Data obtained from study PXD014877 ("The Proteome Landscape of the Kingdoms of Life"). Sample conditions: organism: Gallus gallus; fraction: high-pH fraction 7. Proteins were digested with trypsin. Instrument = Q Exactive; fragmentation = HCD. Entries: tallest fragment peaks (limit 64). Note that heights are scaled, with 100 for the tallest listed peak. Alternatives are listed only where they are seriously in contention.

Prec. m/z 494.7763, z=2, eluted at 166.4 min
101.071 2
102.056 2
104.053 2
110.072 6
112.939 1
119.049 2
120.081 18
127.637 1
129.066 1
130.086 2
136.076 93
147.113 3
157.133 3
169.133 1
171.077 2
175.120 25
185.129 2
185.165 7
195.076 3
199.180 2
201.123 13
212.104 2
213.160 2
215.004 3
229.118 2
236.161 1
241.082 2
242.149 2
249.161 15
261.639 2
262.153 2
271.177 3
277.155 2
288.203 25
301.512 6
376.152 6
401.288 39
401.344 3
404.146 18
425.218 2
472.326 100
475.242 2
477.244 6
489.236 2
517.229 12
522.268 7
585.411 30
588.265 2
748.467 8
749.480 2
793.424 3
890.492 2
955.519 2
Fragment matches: y4 = 472.326; imm(Y) = 136.076; y3 = 401.288; y5 = 585.411; y1 = 175.120; y2 = 288.203; b3 = 404.146; internal-YL-CO = 249.161; b4 = 517.229; y6 = 748.467; a3 = 376.152; y2-NH3 = 271.177; internal-LA-CO = 157.133; b2 = 241.082; b5 = 588.265; imm(Q) = 101.071; internal-LA = 185.129; a4 = 489.236; imm(E) = 102.056; internal-YL = 277.155
Sequence: [-17.0265]-QEYLALLR - 0.99
Precursor error: -0.9 ppm | Bonds covered: 6 of 7 | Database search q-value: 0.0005 | Protein match: NOP2 nucleolar protein (NOP2, A0A8V0ZNS4) | Location: 335-342 | Protein's organism: Gallus gallus | Neutral mass: 987.538 Da